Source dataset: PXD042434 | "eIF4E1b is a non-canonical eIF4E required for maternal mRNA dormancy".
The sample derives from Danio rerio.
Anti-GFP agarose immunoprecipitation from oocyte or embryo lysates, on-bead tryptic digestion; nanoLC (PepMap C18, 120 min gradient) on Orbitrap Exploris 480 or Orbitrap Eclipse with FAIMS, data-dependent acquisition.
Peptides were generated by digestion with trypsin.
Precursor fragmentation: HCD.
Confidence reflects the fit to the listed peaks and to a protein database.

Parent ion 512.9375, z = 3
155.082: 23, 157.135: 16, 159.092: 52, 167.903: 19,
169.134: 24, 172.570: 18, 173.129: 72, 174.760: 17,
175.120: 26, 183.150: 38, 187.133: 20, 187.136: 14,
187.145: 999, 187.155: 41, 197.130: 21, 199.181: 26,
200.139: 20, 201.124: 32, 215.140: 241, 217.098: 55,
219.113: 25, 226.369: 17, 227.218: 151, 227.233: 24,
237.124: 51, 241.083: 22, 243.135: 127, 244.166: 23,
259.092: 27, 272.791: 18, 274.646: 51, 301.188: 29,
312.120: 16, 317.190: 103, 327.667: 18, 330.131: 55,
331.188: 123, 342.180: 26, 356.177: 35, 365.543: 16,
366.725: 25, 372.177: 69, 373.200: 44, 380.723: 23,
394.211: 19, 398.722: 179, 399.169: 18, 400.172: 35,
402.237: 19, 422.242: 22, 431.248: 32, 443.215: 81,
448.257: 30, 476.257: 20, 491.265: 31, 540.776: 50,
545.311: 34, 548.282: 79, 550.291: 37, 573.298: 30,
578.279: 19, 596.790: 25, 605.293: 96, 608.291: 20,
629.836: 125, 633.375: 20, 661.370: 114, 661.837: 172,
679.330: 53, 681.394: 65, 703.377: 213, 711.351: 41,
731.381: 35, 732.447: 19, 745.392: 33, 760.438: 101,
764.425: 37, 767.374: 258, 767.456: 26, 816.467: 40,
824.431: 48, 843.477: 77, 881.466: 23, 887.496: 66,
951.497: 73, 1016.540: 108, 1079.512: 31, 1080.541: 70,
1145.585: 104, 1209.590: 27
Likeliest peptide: LTIEKARFEVHR with a calcium ion in place of two protons (+37.947 Da) (unlocalised)
Posterior probability: 0.35
Identified fragments:
175.120	y1
187.145	a2
197.130	b2-H2O
215.140	b2
540.776	y8++
596.790	y9-NH3++
605.293	y9++
661.837	y10++
1080.541	y8
1209.590	y9